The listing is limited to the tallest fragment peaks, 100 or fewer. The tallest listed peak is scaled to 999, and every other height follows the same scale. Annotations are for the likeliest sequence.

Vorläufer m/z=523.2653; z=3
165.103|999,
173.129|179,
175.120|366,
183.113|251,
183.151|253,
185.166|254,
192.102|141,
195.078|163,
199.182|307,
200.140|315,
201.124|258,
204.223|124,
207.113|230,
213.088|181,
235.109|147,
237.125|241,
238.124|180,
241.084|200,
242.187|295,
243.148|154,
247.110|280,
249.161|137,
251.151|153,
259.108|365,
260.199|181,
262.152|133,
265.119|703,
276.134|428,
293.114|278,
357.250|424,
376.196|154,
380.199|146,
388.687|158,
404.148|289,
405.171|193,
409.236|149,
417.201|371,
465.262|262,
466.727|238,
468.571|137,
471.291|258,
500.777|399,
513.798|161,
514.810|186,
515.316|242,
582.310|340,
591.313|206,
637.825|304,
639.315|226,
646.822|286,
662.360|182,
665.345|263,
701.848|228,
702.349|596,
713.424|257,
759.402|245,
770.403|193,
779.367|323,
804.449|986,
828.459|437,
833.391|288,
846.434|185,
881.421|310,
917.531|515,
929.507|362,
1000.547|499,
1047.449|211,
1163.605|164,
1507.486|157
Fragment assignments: 260.199 -> y2 | 357.250 -> y3 | 471.291 -> y4 | 713.424 -> y6 | 828.459 -> y7 | 929.507 -> y8 | 465.262 -> y8²⁺ | 1000.547 -> y9 | 500.777 -> y9²⁺ | 1163.605 -> y10 | 582.310 -> y10²⁺ | 646.822 -> y11²⁺ | 276.134 -> b2 | 405.171 -> b3 | 242.187 -> y2-H2O | 637.825 -> y11-H2O²⁺ | 701.848 -> y12-H2O²⁺ | 702.349 -> y12-NH3²⁺ | 259.108 -> b2-NH3
Suggested sequence: FQEYATDNKNPLK (prob. 99%)
Theoretical neutral mass: 1566.7678 Da
Precursor mass error: +4.0 ppm
Intensity explained: 32%
Cleavages seen: 9 of 12
Residues whose order the peaks leave open: F1-Q2, N8-K9, L12-K13

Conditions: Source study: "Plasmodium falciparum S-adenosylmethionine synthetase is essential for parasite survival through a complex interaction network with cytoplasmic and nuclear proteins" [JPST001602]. Recorded for this sample: organism: Plasmodium falciparum; strain: NF54; extract: streptavidin pull-down of biotinylated proteins; method: nanoLC-MS/MS Orbitrap Exploris 480 DDA positive mode. The enzyme used for digestion was trypsin. The data were collected using HCD fragmentation.